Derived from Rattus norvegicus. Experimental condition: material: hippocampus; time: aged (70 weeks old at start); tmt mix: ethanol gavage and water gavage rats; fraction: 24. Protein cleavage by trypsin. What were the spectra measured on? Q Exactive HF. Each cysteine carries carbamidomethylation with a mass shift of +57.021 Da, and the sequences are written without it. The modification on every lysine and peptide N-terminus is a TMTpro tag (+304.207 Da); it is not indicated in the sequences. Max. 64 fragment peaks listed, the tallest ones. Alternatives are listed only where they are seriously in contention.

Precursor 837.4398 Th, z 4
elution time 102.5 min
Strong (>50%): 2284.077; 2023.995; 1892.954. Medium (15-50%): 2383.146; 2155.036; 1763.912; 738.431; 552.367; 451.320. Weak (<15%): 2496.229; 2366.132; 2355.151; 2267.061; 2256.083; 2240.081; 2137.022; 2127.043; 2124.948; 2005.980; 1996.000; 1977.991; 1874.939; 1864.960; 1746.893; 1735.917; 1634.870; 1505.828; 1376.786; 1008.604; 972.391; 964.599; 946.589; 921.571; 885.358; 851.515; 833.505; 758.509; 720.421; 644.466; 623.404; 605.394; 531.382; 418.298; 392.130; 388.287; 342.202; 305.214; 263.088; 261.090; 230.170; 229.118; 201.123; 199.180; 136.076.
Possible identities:
1) LILNYSPRDEEEEMMEVLLDATK | 0.99
Modifications: only the fixed ones
Calculated mass: 3345.7333 Da
Precursor error: -1.0 ppm
Bonds covered: 20 of 22
Protein match: Tenascin-R (Tnr, Q05546)
Residues: 803-825
Organism: Rattus norvegicus
Observed mass: 3345.730 Da
Identified fragments:
ion	m/z
b13	1892.95
b16	2284.08
b14	2024.00
b15	2155.04
y4	738.43
b17	2383.15
y2	552.37
b12	1763.91
y1	451.32
y3	623.40
y5	851.52
a16	2256.08
a14	1996.00
b11	1634.87
internal-EM	261.09
a13	1864.96
b14-H2O	2005.98
y4-H2O	720.42
b4	758.51
b13-H2O	1874.94
b18	2496.23
b2	531.38
y6	964.60
b16-NH3	2267.06
y5-H2O	833.51
b6	1008.60
b1	418.30
a17	2355.15
b5	921.57
y3-H2O	605.39
b3	644.47
a15	2127.04
b15-H2O	2137.02
internal-EVL	342.20
internal-EV	229.12
b9	1376.79
b10	1505.83
immonium Y	136.08
cleaved tag	305.21
internal-EMM	392.13
internal-EV-CO	201.12
b17-NH3	2366.13
a12	1735.92
b12-NH3	1746.89
internal-MM	263.09
y6-H2O	946.59